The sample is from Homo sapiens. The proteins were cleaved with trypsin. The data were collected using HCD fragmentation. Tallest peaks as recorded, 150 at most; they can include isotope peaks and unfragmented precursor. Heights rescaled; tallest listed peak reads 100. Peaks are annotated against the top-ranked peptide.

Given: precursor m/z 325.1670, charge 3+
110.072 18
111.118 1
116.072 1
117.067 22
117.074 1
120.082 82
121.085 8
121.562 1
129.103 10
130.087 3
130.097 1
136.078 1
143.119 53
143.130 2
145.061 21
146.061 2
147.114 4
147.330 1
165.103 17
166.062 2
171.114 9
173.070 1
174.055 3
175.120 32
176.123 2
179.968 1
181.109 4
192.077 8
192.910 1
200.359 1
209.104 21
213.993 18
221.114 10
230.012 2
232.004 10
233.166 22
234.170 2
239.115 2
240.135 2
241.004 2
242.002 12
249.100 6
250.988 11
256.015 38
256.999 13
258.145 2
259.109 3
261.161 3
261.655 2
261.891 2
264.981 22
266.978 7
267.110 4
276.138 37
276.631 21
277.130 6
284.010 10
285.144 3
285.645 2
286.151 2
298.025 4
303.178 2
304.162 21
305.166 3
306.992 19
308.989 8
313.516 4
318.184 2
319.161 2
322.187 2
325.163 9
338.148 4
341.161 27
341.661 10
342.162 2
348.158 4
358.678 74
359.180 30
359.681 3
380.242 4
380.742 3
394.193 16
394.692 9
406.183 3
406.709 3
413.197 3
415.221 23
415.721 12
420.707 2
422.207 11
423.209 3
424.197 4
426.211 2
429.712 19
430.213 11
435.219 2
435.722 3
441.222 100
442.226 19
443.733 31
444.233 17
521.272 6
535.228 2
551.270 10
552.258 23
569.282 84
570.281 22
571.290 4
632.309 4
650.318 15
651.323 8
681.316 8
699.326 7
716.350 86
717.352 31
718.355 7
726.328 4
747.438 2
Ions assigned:
175.120,y1+
304.162,y2+
441.222,y3+
221.114,y3++
569.282,y4+
285.144,y4++
716.350,y5+
358.678,y5++
415.221,y6++
443.733,y7++
145.061,b2+
258.145,b3+
286.151,y2-H2O+
423.209,y3-H2O+
424.197,y3-NH3+
551.270,y4-H2O+
552.258,y4-NH3+
276.631,y4-NH3++
699.326,y5-NH3+
406.709,y6-NH3++
435.219,y7-NH3++
240.135,b3-H2O+
117.067,a2+
319.161,precursor-H2O+++
143.119,internal GL-CO
171.114,internal GL
233.166,internal LF-CO
239.115,internal HQ(+0.98)-CO
261.161,internal LF
267.110,internal HQ(+0.98)
276.138,internal FQ
318.184,internal GLF
413.197,internal FQH
110.072,immonium H
120.082,immonium F
121.085,immonium F 13C
176.123,y1+ 13C
234.170,internal LF-CO 13C
277.130,y4-NH3++ 13C
305.166,y2+ 13C
359.180,y5++ 13C
359.681,y5++ 13C2
415.721,y6++ 13C
435.722,y7-NH3++ 13C
442.226,y3+ 13C
444.233,y7++ 13C
570.281,y4+ 13C
571.290,y4+ 13C2
717.352,y5+ 13C
718.355,y5+ 13C2
Peptide call: SGLFQHQ(+0.98)R
Confidence: 0.99
Modifications: deamidation on Q7
Chemical formula: C42H64N14O13
Precursor mass error: +1.5 ppm
Intensity explained: 68%
Cleavages seen: 7 of 7
Precursor neutral mass: 972.479 Da
Stretches of unproven order: none